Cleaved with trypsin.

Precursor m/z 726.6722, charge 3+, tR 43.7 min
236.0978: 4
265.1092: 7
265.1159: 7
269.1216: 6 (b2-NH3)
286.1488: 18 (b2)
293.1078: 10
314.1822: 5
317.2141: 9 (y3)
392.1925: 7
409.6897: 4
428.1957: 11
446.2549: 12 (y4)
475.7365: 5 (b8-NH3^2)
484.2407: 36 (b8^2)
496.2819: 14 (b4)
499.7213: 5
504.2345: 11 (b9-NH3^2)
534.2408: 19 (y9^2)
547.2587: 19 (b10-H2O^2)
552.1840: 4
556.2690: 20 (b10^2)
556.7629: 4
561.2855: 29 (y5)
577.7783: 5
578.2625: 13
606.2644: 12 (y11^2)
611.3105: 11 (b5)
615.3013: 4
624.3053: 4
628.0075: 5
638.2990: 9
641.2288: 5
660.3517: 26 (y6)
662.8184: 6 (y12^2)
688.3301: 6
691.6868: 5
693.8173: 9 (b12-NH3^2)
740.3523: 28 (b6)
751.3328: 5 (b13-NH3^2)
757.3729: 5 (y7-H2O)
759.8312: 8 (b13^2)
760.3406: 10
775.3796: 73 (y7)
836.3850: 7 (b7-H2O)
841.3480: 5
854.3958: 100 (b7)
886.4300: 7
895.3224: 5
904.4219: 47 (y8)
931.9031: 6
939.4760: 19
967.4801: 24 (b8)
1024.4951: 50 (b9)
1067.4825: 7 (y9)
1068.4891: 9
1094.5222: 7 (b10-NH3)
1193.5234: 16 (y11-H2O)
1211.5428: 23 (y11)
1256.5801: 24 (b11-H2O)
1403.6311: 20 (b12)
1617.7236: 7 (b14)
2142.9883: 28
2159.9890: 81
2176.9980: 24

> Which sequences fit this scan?
- ERPIDENLGSYEDVDEAVK | very strong

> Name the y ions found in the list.
y3, y4, y5, y6, y7, y8, y9, y11 and y12.

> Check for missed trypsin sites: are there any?
None were missed.

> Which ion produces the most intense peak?
At m/z 854.3958 the ion is b7, which denotes the first 7 residues (ERPIDEN), charge 1+.

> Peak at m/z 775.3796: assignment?
The ion y7 gives the peak at m/z 775.3796; it corresponds to the last 7 residues (DVDEAVK), charge 1+.